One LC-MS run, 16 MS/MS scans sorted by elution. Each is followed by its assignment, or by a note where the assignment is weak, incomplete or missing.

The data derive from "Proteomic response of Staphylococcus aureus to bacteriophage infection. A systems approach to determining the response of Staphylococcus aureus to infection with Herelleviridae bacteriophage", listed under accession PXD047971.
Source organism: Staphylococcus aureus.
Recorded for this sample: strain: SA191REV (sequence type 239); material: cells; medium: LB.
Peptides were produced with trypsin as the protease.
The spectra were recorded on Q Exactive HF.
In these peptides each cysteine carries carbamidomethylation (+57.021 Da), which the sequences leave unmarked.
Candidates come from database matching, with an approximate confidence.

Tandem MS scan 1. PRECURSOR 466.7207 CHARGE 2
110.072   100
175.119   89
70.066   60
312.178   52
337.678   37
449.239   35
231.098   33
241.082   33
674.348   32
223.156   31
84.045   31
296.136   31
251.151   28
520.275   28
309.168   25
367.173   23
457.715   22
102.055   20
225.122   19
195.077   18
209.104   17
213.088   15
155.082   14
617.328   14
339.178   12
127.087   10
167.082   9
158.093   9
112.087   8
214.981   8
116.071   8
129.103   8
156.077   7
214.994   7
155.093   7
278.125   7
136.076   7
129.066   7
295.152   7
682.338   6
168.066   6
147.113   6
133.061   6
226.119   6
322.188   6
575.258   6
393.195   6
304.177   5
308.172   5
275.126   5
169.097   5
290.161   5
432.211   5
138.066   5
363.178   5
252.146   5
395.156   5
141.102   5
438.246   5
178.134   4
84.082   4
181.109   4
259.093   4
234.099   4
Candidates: {"EEGPAHHR": "95%"}
Peak labels:
110.072   100 [immonium H]
175.119   89 [y1]
70.066   60 [immonium P]
312.178   52 [y2]
337.678   37 [y6²⁺]
449.239   35 [y3]
231.098   33 [a2]
241.082   33 [b2-H2O]
674.348   32 [y6]
223.156   31 [unknown]
84.045   31 [immonium E-H2O]
296.136   31 [unknown]
251.151   28 [unknown]
520.275   28 [y4]
309.168   25 [y5²⁺]
367.173   23 [unknown]
457.715   22 [prec-H2O²⁺]
102.055   20 [a1]
225.122   19 [unknown]
195.077   18 [unknown]
209.104   17 [int(AH)]
213.088   15 [unknown]
155.082   14 [int(GP)]
617.328   14 [y5]
339.178   12 [unknown]
127.087   10 [int(GP-CO)]
167.082   9 [unknown]
158.093   9 [y1-NH3]
112.087   8 [immonium R-NH3]
214.981   8 [unknown]
116.071   8 [unknown]
129.103   8 [unknown]
156.077   7 [unknown]
214.994   7 [unknown]
155.093   7 [unknown]
278.125   7 [unknown]
136.076   7 [unknown]
129.066   7 [unknown]
295.152   7 [y2-NH3]
682.338   6 [unknown]
168.066   6 [unknown]
147.113   6 [unknown]
133.061   6 [unknown]
226.119   6 [int(GPA)]
322.188   6 [unknown]
575.258   6 [unknown]
393.195   6 [y7-H2O²⁺]
304.177   5 [unknown]
308.172   5 [unknown]
275.126   5 [int(HH)]
169.097   5 [int(PA)]
290.161   5 [unknown]
432.211   5 [y3-NH3]
138.066   5 [unknown]
363.178   5 [int(GPAH)]
252.146   5 [unknown]
395.156   5 [b4-H2O]
141.102   5 [int(PA-CO)]
438.246   5 [unknown]
178.134   4 [unknown]
84.082   4 [unknown]
181.109   4 [int(AH-CO)]
259.093   4 [b2]
234.099   4 [unknown]

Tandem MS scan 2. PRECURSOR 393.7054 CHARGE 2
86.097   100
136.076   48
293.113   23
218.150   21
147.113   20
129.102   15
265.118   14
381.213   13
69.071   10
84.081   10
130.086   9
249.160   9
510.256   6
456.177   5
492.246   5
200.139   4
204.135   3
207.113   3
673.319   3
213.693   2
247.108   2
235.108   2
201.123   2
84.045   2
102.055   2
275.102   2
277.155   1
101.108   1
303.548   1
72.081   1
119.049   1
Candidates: no peptide assigned

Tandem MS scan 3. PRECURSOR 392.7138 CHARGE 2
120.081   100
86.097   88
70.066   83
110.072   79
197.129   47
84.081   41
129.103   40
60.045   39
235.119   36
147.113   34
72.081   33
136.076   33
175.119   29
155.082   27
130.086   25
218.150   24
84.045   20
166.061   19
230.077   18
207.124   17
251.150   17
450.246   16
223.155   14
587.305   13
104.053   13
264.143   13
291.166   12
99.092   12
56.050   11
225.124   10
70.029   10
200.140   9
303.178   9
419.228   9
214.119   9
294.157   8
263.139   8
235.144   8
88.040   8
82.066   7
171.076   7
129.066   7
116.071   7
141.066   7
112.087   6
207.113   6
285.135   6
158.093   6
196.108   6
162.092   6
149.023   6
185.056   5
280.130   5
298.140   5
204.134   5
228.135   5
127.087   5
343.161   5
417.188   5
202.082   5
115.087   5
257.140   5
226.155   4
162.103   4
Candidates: unassigned

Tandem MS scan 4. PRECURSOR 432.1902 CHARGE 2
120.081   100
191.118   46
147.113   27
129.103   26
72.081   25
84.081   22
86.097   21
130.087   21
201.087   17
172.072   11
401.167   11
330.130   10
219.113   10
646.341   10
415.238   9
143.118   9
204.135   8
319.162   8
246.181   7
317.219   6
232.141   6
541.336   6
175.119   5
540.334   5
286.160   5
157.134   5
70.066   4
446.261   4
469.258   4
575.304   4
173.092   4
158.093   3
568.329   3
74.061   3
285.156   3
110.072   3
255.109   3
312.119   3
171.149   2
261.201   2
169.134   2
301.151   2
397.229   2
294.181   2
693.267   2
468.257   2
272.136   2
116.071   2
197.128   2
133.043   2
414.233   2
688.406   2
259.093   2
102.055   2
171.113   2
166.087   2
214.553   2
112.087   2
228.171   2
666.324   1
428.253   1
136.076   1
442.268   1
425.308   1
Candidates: not identified

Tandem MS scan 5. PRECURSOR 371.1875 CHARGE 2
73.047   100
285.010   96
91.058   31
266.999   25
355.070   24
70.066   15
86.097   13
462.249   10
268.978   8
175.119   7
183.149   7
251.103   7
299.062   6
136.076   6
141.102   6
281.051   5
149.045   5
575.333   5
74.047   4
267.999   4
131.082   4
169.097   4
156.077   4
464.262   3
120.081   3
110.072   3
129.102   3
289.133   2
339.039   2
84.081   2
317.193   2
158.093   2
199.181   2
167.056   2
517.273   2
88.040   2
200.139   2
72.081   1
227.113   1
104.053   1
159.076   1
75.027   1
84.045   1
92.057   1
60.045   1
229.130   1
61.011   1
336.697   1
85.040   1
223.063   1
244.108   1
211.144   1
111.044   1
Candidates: none found

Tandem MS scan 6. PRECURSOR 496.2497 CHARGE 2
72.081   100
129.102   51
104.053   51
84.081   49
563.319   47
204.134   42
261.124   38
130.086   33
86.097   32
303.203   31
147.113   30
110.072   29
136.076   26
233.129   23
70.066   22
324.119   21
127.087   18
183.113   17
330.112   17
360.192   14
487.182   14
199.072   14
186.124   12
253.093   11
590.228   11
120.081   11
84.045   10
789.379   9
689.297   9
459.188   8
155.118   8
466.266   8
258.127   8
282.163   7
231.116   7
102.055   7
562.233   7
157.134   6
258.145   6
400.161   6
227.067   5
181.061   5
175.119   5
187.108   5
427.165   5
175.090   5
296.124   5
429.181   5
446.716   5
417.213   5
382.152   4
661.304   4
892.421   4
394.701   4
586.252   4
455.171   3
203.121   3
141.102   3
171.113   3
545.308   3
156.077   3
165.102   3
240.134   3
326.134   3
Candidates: unidentified

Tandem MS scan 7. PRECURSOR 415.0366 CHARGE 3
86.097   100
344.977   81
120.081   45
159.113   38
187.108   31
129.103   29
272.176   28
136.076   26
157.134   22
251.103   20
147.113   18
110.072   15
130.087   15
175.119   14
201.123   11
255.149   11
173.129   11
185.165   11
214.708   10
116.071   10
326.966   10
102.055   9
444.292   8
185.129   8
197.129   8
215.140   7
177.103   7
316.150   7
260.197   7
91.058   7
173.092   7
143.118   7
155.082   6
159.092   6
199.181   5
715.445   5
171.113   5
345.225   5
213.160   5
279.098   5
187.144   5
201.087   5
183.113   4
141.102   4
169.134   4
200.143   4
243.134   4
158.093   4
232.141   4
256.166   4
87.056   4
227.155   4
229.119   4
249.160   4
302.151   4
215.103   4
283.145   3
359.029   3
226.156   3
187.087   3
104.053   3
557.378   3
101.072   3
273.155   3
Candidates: none found

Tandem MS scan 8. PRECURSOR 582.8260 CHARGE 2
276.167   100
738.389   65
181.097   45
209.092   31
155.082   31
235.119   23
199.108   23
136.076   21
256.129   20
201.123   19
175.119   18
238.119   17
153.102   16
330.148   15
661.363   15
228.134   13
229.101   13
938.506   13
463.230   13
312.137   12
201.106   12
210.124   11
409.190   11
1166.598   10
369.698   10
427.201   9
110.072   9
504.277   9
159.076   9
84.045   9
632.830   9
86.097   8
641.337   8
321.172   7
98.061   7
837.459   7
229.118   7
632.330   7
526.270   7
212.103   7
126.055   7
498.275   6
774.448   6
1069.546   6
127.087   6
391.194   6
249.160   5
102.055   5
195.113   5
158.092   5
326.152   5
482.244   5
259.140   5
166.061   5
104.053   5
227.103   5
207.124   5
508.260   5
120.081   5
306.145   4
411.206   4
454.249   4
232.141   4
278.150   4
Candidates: {"TVFKANITDR": "45%"}
Peak labels:
276.167   100 [unknown]
738.389   65 [unknown]
181.097   45 [unknown]
209.092   31 [unknown]
155.082   31 [unknown]
235.119   23 [unknown]
199.108   23 [unknown]
136.076   21 [unknown]
256.129   20 [unknown]
201.123   19 [b2]
175.119   18 [y1]
238.119   17 [unknown]
153.102   16 [unknown]
330.148   15 [unknown]
661.363   15 [b6]
228.134   13 [unknown]
229.101   13 [unknown]
938.506   13 [unknown]
463.230   13 [unknown]
312.137   12 [unknown]
201.106   12 [unknown]
210.124   11 [unknown]
409.190   11 [unknown]
1166.598   10 [unknown]
369.698   10 [unknown]
427.201   9 [unknown]
110.072   9 [unknown]
504.277   9 [y4]
159.076   9 [unknown]
84.045   9 [unknown]
632.830   9 [unknown]
86.097   8 [immonium L/I]
641.337   8 [unknown]
321.172   7 [unknown]
98.061   7 [unknown]
837.459   7 [unknown]
229.118   7 [unknown]
632.330   7 [unknown]
526.270   7 [unknown]
212.103   7 [unknown]
126.055   7 [unknown]
498.275   6 [unknown]
774.448   6 [b7]
1069.546   6 [unknown]
127.087   6 [unknown]
391.194   6 [y3]
249.160   5 [unknown]
102.055   5 [unknown]
195.113   5 [unknown]
158.092   5 [y1-NH3]
326.152   5 [unknown]
482.244   5 [unknown]
259.140   5 [unknown]
166.061   5 [unknown]
104.053   5 [unknown]
227.103   5 [unknown]
207.124   5 [unknown]
508.260   5 [unknown]
120.081   5 [immonium F]
306.145   4 [unknown]
411.206   4 [unknown]
454.249   4 [unknown]
232.141   4 [unknown]
278.150   4 [unknown]
Likely also present: EPPGTPPMTVPHLDTR/3 at m/z 582.29, with b2 = 227.103, y2 = 276.167, y5 = 641.337, y6 = 738.389, y7 = 837.459, y8 = 938.506, y9 = 1069.546, y10 = 1166.598

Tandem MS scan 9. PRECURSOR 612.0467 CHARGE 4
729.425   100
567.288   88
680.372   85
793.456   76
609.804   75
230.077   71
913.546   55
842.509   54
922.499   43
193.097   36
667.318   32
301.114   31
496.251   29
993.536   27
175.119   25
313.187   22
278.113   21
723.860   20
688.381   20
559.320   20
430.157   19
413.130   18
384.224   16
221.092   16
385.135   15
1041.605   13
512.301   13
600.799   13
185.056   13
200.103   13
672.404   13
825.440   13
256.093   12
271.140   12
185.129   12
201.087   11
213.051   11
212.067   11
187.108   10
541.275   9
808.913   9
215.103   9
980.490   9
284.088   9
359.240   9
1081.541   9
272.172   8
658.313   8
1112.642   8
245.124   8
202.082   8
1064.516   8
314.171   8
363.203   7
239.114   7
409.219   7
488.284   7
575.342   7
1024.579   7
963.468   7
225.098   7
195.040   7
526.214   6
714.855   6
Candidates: {"VYTHFEEYVTDHVHPMTALR": "60%"}
Peak labels:
729.425   100 [unknown]
567.288   88 [unknown]
680.372   85 [unknown]
793.456   76 [unknown]
609.804   75 [unknown]
230.077   71 [unknown]
913.546   55 [unknown]
842.509   54 [unknown]
922.499   43 [unknown]
193.097   36 [unknown]
667.318   32 [unknown]
301.114   31 [unknown]
496.251   29 [unknown]
993.536   27 [unknown]
175.119   25 [y1]
313.187   22 [unknown]
278.113   21 [unknown]
723.860   20 [unknown]
688.381   20 [y6]
559.320   20 [unknown]
430.157   19 [unknown]
413.130   18 [unknown]
384.224   16 [unknown]
221.092   16 [unknown]
385.135   15 [unknown]
1041.605   13 [unknown]
512.301   13 [unknown]
600.799   13 [unknown]
185.056   13 [unknown]
200.103   13 [unknown]
672.404   13 [unknown]
825.440   13 [y7]
256.093   12 [unknown]
271.140   12 [unknown]
185.129   12 [unknown]
201.087   11 [unknown]
213.051   11 [unknown]
212.067   11 [unknown]
187.108   10 [unknown]
541.275   9 [unknown]
808.913   9 [unknown]
215.103   9 [unknown]
980.490   9 [unknown]
284.088   9 [unknown]
359.240   9 [y3]
1081.541   9 [unknown]
272.172   8 [unknown]
658.313   8 [unknown]
1112.642   8 [unknown]
245.124   8 [b2-H2O]
202.082   8 [unknown]
1064.516   8 [unknown]
314.171   8 [unknown]
363.203   7 [unknown]
239.114   7 [unknown]
409.219   7 [unknown]
488.284   7 [unknown]
575.342   7 [unknown]
1024.579   7 [unknown]
963.468   7 [unknown]
225.098   7 [unknown]
195.040   7 [unknown]
526.214   6 [unknown]
714.855   6 [unknown]
Likely also present: DNAELIASFSR/2 at m/z 611.81, with b2 = 230.077, b3 = 301.114, y3 = 409.219, b4 = 430.157, y4 = 496.251, y5 = 567.288, y6 = 680.372, y7 = 793.456, y8 = 922.499, y9 = 993.536

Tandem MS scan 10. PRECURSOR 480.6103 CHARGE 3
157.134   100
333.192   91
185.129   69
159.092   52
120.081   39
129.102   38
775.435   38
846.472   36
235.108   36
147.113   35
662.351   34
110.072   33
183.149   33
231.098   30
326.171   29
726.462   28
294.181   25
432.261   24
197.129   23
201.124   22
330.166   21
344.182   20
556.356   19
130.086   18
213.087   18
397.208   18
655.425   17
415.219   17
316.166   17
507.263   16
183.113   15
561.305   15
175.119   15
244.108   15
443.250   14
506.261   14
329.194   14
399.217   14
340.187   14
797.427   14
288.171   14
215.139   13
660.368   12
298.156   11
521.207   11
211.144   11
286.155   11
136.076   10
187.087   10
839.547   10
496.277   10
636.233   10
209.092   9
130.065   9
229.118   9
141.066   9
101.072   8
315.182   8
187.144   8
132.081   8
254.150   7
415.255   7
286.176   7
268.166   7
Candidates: no confident match
A peptide near this m/z would explain some peaks: IALTEVWK/2 at m/z 480.28, with y1 = 147.113, b2 = 185.129, y2 = 333.192, y3 = 432.261, y4 = 561.305, y5 = 662.351, y6 = 775.435, y7 = 846.472

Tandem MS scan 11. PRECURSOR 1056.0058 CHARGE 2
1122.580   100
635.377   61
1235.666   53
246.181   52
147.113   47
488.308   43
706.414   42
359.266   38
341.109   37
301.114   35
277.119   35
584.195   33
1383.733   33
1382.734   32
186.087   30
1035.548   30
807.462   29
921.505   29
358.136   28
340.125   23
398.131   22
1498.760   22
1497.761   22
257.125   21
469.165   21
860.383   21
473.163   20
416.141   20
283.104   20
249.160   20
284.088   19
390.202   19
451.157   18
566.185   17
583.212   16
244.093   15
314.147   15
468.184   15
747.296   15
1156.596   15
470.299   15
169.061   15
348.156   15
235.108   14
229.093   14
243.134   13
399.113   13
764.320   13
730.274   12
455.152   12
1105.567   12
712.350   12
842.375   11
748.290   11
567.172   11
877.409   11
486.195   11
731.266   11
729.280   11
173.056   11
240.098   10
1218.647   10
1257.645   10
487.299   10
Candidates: unassigned

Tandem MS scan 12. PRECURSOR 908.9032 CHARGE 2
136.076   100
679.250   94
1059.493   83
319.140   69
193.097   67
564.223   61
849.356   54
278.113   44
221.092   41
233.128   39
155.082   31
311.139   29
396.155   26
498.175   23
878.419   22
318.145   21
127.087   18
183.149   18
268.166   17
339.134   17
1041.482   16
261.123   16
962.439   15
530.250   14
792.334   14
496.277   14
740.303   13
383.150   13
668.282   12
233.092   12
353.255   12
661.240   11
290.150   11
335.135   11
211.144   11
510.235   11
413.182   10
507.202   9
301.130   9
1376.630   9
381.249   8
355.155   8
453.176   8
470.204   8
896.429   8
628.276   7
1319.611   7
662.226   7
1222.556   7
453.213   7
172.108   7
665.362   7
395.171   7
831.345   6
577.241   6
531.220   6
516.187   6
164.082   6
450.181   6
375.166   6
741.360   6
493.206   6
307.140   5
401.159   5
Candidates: {"YNYTAKNWMYYDGK": "35%"}
Peak labels:
136.076   100 [immonium Y]
679.250   94 [unknown]
1059.493   83 [unknown]
319.140   69 [unknown]
193.097   67 [unknown]
564.223   61 [unknown]
849.356   54 [unknown]
278.113   44 [b2]
221.092   41 [unknown]
233.128   39 [unknown]
155.082   31 [unknown]
311.139   29 [unknown]
396.155   26 [unknown]
498.175   23 [unknown]
878.419   22 [unknown]
318.145   21 [unknown]
127.087   18 [unknown]
183.149   18 [unknown]
268.166   17 [unknown]
339.134   17 [unknown]
1041.482   16 [b8]
261.123   16 [unknown]
962.439   15 [unknown]
530.250   14 [unknown]
792.334   14 [unknown]
496.277   14 [unknown]
740.303   13 [unknown]
383.150   13 [unknown]
668.282   12 [b10²⁺]
233.092   12 [unknown]
353.255   12 [unknown]
661.240   11 [unknown]
290.150   11 [unknown]
335.135   11 [unknown]
211.144   11 [unknown]
510.235   11 [unknown]
413.182   10 [a3]
507.202   9 [unknown]
301.130   9 [unknown]
1376.630   9 [y11]
381.249   8 [unknown]
355.155   8 [unknown]
453.176   8 [unknown]
470.204   8 [unknown]
896.429   8 [unknown]
628.276   7 [unknown]
1319.611   7 [unknown]
662.226   7 [unknown]
1222.556   7 [unknown]
453.213   7 [unknown]
172.108   7 [unknown]
665.362   7 [unknown]
395.171   7 [unknown]
831.345   6 [unknown]
577.241   6 [unknown]
531.220   6 [unknown]
516.187   6 [unknown]
164.082   6 [unknown]
450.181   6 [unknown]
375.166   6 [unknown]
741.360   6 [b6]
493.206   6 [unknown]
307.140   5 [unknown]
401.159   5 [unknown]

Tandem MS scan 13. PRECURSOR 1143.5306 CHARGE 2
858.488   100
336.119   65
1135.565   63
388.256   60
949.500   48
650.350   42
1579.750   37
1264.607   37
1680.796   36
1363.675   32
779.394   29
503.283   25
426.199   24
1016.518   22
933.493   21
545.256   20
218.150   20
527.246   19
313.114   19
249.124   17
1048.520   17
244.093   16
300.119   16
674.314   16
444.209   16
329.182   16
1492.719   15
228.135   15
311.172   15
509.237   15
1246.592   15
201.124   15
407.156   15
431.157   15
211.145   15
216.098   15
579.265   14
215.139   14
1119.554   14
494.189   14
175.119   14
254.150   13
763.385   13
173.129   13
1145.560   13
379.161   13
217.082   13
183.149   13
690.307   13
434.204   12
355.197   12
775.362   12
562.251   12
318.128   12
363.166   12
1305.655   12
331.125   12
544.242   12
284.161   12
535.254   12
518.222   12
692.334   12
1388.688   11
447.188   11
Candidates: unassigned

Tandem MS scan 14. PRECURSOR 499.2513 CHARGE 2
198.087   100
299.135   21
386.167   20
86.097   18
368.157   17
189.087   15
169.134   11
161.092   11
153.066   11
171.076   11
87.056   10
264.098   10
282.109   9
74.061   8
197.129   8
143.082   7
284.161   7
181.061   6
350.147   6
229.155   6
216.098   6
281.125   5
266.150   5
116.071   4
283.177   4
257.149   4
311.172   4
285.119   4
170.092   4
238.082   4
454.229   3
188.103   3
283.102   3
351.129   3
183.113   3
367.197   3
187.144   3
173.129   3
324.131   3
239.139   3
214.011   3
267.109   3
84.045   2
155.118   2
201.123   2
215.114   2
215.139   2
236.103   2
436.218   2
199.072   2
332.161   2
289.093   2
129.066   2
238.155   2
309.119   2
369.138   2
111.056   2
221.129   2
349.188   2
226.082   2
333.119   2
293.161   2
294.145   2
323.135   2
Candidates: none found

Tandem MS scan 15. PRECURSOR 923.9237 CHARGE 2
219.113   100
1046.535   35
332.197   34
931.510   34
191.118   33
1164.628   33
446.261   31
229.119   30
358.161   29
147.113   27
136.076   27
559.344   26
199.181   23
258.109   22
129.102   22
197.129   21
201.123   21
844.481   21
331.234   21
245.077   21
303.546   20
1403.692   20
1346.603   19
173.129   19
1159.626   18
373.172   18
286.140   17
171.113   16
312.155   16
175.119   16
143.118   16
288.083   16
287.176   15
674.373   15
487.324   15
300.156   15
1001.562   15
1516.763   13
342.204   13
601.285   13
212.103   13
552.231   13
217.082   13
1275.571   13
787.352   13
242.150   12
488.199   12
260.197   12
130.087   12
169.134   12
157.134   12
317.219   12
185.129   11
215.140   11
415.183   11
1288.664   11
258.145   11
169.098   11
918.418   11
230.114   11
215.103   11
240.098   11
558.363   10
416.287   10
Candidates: unidentified
A peptide near this m/z would explain some peaks: FAILDEIDSGLDIDALK/2 at m/z 924.49, with y1 = 147.113, b2 = 219.113, y2 = 260.197, y3 = 331.234, b3 = 332.197, y4 = 446.261, y5 = 559.344, y6 = 674.373, y8 = 844.481, y9 = 931.510, y10 = 1046.535, y11 = 1159.626, y12 = 1288.664, y13 = 1403.692

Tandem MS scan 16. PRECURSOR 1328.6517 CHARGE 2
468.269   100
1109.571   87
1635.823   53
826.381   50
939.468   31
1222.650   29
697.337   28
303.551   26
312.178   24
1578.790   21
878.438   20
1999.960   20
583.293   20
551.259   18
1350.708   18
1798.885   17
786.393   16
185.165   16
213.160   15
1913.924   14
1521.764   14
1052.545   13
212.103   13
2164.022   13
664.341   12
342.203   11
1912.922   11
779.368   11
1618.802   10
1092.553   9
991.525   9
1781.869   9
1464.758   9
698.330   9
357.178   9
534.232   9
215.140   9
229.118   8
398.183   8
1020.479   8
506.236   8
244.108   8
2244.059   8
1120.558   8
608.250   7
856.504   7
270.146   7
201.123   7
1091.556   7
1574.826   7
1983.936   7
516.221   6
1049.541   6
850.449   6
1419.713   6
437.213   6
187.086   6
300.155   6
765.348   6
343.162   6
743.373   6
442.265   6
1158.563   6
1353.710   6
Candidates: no reliable match